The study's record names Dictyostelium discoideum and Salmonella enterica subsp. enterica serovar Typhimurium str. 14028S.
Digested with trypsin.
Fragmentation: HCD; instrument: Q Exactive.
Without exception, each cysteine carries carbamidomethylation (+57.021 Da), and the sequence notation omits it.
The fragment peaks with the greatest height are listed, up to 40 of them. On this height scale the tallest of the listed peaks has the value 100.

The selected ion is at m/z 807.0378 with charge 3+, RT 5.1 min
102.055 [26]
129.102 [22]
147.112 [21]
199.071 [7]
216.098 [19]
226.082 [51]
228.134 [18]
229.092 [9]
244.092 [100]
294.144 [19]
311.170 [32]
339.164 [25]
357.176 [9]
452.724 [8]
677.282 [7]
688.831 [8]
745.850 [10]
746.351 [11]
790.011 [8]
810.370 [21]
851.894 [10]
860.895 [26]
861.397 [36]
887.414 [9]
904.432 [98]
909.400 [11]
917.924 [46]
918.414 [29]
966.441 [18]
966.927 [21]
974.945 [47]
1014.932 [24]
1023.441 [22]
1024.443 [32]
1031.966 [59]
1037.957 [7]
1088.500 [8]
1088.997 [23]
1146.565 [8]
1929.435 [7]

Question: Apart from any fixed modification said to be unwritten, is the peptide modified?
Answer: No modification to report.

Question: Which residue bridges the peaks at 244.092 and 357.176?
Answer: Peak-to-peak difference 113.084; matches leucine or isoleucine (L/I), residue mass 113.084.

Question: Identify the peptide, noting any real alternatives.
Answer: ENINNNTENTENKPTNTNTEK - 0.99

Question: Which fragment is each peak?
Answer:
b2 244.092
y8 904.432
y18^2 1031.966
b2-18 226.082
y17^2 974.945
y16^2 917.924
y15^2 isotope 861.397
y15^2 860.895
a1 102.055
b3-18 339.164
y18-17^2 1023.441
y1-18 129.102
y14^2 810.370
y1 147.112
a2 216.098
int(NI) 228.134
y17-17^2 966.441
y16-17^2 909.400
y13^2 isotope 746.351
y13^2 745.850
y15-18^2 851.894
b3 357.176
y8-17 887.414
int(NN) 229.092
y12^2 688.831
y10 1146.565
y19^2 1088.500
y8^2 452.724